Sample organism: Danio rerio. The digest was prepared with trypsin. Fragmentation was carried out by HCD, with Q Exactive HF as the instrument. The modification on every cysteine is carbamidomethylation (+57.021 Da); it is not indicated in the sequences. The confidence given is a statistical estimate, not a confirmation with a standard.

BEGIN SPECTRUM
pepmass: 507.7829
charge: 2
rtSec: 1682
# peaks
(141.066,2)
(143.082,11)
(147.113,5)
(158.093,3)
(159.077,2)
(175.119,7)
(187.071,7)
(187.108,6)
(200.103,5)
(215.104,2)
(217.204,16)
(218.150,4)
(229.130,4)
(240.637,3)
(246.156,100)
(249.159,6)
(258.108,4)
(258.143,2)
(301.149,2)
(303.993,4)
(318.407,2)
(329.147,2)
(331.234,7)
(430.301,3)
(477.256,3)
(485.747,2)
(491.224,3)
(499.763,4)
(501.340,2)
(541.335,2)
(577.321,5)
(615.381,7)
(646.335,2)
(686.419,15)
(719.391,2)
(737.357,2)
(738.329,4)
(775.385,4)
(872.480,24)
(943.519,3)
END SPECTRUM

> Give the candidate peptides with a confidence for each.
AAGEANAVLAK, probability 99%

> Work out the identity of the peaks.
  872.480 y(9)
  686.419 y(7)
  143.082 b(2)
  615.381 y(6)
  331.234 y(3)
  200.103 b(3)
  147.113 y(1)
  258.108 int AGE
  218.150 y(2)
  943.519 y(10)
  430.301 y(4)
  501.340 y(5)
  329.147 b(4)
  301.149 a(4)